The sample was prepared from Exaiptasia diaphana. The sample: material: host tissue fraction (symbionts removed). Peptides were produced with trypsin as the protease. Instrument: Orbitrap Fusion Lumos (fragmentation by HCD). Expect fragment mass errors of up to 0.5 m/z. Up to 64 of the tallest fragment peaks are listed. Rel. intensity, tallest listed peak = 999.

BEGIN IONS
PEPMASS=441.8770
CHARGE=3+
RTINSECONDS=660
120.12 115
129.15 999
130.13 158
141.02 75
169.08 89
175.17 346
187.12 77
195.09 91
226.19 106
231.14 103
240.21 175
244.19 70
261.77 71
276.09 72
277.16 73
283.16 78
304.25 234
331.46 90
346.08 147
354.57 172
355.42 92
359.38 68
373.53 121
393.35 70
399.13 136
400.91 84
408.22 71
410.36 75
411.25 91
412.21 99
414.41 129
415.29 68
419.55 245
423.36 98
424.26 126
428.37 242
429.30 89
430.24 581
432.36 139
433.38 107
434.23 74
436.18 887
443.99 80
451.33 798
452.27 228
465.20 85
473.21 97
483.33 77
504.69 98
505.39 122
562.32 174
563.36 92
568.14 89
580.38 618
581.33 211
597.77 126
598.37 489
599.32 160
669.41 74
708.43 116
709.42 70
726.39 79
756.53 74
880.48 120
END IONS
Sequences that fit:
  EGEKGDKEFER: confident, 99%
Modified residues: none
Elemental formula: C55H86N16O22
Calculated mass: 1322.6103 Da
Mass error: -0.8 ppm
Explained intensity: 45%
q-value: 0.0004
From protein: Uncharacterized protein (A0A913WUE9)
Protein positions: 773-783
Species: Exaiptasia diaphana
Measured neutral mass: 1322.609 Da
Fragment annotation:
- imm F, 120.12
- b2-H2O, 169.08
- y1, 175.17
- b2, 187.12
- y3++, 226.19
- y2, 304.25
- y10+++, 399.13
- y6++, 412.21
- b8-H2O++, 428.37
- parent-H2O+++, 436.18
- y3, 451.33
- y3 isotope, 452.27
- b5-H2O, 483.33
- y8++, 504.69
- y4-H2O, 562.32
- y4, 580.38
- y4 isotope, 581.33
- y10++, 597.77
- y5, 708.43
- y5 isotope, 709.42
- b7-H2O, 726.39
- y7, 880.48